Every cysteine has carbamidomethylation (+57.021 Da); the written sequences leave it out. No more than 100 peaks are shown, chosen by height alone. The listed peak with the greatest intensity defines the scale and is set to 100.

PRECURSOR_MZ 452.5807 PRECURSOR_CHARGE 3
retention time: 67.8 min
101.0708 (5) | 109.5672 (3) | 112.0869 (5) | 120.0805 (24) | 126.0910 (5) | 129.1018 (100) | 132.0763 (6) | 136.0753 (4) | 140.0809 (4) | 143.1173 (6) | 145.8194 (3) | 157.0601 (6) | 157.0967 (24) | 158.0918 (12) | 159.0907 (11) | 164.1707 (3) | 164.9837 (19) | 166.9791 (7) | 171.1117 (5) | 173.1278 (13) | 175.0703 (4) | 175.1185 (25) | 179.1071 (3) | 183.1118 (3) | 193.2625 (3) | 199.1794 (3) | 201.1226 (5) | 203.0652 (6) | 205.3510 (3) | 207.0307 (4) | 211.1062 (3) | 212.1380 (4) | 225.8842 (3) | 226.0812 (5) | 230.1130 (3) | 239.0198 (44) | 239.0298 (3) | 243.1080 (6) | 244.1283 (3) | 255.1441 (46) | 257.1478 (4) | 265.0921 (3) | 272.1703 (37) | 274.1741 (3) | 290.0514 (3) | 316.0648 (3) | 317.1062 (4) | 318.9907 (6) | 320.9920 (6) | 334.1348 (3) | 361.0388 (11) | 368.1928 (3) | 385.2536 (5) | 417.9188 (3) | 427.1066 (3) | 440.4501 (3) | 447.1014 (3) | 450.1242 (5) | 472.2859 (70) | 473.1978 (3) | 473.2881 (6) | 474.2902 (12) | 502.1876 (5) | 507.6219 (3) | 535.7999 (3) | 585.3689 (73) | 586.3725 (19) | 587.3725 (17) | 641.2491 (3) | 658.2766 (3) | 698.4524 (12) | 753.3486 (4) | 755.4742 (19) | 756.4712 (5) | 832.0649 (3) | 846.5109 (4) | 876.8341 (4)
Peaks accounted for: 175.1185 (y(1)) | 272.1703 (y(2)) | 385.2536 (y(3)) | 472.2859 (y(4)) | 585.3689 (y(5)) | 698.4524 (y(6)) | 755.4742 (y(7)) | 157.0967 (b(2)) | 244.1283 (b(3)) | 473.1978 (b(5)) | 658.2766 (b(7)) | 158.0918 (y(1)-NH3) | 255.1441 (y(2)-NH3) | 641.2491 (b(7)-NH3) | 753.3486 (b(8)-H2O) | 129.1018 (a(2)) | 143.1173 (internal GI-CO) | 171.1117 (internal GI) | 173.1278 (internal LS-CO) | 175.0703 (internal SD-CO) | 183.1118 (internal LS-H2O) | 201.1226 (internal LS) | 203.0652 (internal SD) | 243.1080 (internal NQ) | 317.1062 (internal SDN) | 101.0708 (Q immonium) | 112.0869 (R-NH3 immonium) | 473.2881 (y(4) M+1) | 586.3725 (y(5) M+1) | 756.4712 (y(7) M+1)
Best candidate: GVSDNQGILSIPR (high)
Mods: none
Formula: C57H98N18O20
Intensity explained: 65%
Measured neutral mass: 1354.720 Da
Termini: one end was not made by the enzyme
Stretches of unproven order: G1-V2, D4-N5

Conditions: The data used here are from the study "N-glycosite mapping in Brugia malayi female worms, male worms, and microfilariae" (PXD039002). This sample is of Brugia malayi origin. Experimental condition: material: whole worms; time: adult female; treatment: PNGase F deglycosylation in 18O water; extract: total tryptic peptides (no enrichment). The peptides come from proteins digested with trypsin. The mass spectrometer used was Q Exactive, with HCD as the fragmentation method.